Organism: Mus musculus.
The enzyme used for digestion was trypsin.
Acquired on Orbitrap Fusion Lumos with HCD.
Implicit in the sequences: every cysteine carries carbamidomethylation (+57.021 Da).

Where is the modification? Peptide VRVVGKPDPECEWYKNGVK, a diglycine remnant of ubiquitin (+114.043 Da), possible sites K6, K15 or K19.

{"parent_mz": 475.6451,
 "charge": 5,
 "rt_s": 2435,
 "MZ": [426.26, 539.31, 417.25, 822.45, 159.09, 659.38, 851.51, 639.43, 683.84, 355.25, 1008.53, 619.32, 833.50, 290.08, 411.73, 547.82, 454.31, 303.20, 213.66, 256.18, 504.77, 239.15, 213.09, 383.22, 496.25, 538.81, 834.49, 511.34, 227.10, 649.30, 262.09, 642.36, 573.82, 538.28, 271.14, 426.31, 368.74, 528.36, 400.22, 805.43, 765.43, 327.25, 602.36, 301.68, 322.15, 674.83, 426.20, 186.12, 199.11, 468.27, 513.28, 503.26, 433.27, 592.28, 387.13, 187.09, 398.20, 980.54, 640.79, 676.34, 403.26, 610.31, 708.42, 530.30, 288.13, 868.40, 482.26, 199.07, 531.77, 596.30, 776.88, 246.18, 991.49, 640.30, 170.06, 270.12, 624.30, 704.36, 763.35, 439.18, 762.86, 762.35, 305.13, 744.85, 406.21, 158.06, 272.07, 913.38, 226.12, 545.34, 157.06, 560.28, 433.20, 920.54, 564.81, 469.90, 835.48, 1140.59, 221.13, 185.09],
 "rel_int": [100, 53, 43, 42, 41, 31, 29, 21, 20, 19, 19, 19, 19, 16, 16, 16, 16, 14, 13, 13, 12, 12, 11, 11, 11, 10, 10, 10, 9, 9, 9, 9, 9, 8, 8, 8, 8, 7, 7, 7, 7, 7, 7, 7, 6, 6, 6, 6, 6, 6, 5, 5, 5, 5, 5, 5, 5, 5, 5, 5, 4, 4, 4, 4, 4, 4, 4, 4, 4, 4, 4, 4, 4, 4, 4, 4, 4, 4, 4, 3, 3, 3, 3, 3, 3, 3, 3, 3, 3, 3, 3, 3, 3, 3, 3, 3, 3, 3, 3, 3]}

Putting the modification on K15 matches y2 at 246.18 and y3 at 303.20; putting it on K19 does not. The fragment evidence, b8²⁺ at 426.26, b10²⁺ at 539.31 and y6 at 822.45, agrees with K15 but not with K6. The residue carrying it is K15: VRVVGKPDPECEWYK[GG]NGVK.

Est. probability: 0.99
Labelled peaks: 159.09 [Imm-W]; 185.09 [int PD-CO]; 186.12 [int GK]; 199.11 [int PE-CO]; 213.09 [int PD]; 227.10 [int PE]; 239.15 [b2-NH3]; 246.18 [y2]; 256.18 [b2]; 262.09 [int EC-CO]; 271.14 [int NGV]; 272.07 [int EC-H2O]; 290.08 [int EC]; 303.20 [y3]; 327.25 [a3]; 355.25 [b3]; 368.74 [b7²⁺]; 387.13 [int PEC]; 398.20 [int GKPD]; 400.22 [y4-NH3]; 406.21 [int YK[GG]]; 411.73 [y6²⁺]; 417.25 [y4]; 426.26 [b8²⁺]; 439.18 [int PDPE]; 454.31 [b4]; 496.25 [y7-NH3²⁺]; 504.77 [y7²⁺]; 511.34 [b5]; 513.28 [int K[GG]NGV]; 530.30 [b10-H2O²⁺]; 539.31 [b10²⁺]; 560.28 [y8-H2O²⁺]; 592.28 [int WYK[GG]]; 610.31 [b11-H2O²⁺]; 619.32 [b11²⁺]; 639.43 [b6]; 640.30 [y9-H2O²⁺]; 640.79 [y9-NH3²⁺]; 642.36 [y5-NH3]; 649.30 [y9²⁺]; 659.38 [y5]; 674.83 [b12-H2O²⁺]; 683.84 [b12²⁺]; 762.35 [y11²⁺]; 776.88 [b13²⁺]; 805.43 [y6-NH3]; 822.45 [y6]; 833.50 [b8-H2O]; 834.49 [b8-NH3]; 851.51 [b8]; 868.40 [y13²⁺]; 991.49 [y7-NH3]; 1008.53 [y7]